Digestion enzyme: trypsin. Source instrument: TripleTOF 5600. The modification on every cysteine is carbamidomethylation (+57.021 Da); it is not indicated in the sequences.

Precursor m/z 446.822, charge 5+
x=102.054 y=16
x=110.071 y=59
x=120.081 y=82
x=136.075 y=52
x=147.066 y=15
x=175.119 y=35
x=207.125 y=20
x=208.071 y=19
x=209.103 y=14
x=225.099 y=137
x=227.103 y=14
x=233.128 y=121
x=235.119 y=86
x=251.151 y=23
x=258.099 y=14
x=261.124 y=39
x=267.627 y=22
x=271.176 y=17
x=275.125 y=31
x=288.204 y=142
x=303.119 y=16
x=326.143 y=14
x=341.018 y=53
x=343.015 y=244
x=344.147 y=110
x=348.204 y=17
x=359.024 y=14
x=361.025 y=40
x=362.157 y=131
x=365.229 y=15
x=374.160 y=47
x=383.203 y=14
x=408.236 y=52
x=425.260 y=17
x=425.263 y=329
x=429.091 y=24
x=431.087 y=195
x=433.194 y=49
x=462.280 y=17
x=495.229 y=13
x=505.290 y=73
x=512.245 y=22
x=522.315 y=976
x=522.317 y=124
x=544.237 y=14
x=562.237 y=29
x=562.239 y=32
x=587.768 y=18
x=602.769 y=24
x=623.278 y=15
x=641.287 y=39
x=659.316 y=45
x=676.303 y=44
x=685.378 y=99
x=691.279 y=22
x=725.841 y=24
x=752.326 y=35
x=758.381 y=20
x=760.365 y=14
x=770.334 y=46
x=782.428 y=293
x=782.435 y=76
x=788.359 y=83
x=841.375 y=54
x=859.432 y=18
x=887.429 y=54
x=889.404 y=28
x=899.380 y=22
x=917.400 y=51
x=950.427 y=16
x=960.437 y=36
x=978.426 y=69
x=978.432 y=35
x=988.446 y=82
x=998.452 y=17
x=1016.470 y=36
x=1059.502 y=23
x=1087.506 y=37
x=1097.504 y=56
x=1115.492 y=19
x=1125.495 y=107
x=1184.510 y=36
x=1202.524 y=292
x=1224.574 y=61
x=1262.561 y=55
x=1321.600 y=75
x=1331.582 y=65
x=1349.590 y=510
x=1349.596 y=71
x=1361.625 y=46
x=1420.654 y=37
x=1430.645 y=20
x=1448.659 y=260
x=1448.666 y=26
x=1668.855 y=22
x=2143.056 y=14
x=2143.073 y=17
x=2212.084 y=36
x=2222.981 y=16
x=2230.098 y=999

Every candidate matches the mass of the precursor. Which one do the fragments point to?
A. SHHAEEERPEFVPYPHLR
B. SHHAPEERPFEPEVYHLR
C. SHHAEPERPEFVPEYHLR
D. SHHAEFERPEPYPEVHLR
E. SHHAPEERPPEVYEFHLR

A: SHHAEEERPEFVPYPHLR.

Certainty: 99%
Marked peaks:
  522.315 y4
  1349.590 b11
  425.263 y3
  782.428 y6
  1202.524 b10
  1448.659 b12
  288.204 y2
  225.099 b2
  362.157 b3
  233.128 PY-CO internal
  344.147 b3-H2O
  685.378 y5
  235.119 PH internal
  120.081 F immonium
  1321.600 a11
  505.290 y4-NH3
  1331.582 b11-H2O
  110.071 H immonium
  136.075 Y immonium
  408.236 y3-NH3
  433.194 b4
  261.124 PY internal
  1420.654 a12
  1184.510 b10-H2O
  175.119 y1
  275.125 HH internal
  562.237 b5
  251.151 HL internal
  512.245 EERP internal
  691.279 b6
  1668.855 y13
  207.125 PH-CO internal
  1430.645 b12-H2O
  271.176 y2-NH3
  348.204 PHL internal
  102.054 E immonium
  227.103 PE internal
  209.103 HA internal
  326.143 b8 3+
  383.203 y6-NH3 2+
  2143.056 y17
  544.237 EEER internal